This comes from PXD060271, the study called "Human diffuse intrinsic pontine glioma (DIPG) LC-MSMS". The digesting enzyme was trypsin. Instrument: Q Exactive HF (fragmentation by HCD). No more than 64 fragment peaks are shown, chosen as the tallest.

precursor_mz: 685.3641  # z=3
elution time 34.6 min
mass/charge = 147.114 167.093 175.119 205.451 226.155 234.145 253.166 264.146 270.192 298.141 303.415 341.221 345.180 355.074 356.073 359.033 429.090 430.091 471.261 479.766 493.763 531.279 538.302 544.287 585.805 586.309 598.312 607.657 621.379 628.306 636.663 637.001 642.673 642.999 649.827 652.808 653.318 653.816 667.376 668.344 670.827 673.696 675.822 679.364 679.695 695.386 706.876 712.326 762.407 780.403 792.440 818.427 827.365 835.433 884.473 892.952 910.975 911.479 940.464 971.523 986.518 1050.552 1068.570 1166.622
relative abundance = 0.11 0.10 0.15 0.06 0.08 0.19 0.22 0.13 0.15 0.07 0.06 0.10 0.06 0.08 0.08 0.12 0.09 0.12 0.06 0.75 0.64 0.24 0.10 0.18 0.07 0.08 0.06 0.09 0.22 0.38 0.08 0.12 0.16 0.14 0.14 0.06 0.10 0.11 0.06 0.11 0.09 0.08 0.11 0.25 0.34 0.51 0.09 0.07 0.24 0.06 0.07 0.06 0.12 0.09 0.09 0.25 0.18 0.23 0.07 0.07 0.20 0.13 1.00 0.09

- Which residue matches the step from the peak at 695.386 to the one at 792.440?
  The step is 97.054; proline (P) has residue mass 97.053 and matches it.

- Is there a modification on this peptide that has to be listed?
  Yes, the peptide is modified: carbamidomethylation on H8.

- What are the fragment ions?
  147.114 is y1; 234.145 is y2; 531.279 is y5; 971.523 is y10; 1068.570 is y11; 892.952 is y17(2+); 270.192 is b2; 695.386 is b6; 792.440 is b7; 986.518 is b8; 493.763 is b8(2+); 585.805 is b10(2+); 649.827 is b12(2+); 762.407 is b14(2+); 910.975 is b17(2+); 345.180 is y3-H2O; 1050.552 is y11-H2O; 253.166 is b2-NH3; 175.119 is b3-H2O(2+); 679.364 is precursor-H2O(3+); 679.695 is precursor-NH3(3+); 226.155 is internal-PK; 298.141 is internal-PEA; 538.302 is internal-PSAGPK; 586.309 is b10(2+) 13C; 911.479 is b17(2+) 13C

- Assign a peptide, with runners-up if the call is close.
  LRPEAQPH(+57.02)PSAGPKPAESK [90%]

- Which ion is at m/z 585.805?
  The peak at m/z 585.805 comes from b10(2+), that is, the first 10 residues (LRPEAQPHPS), charge 2+.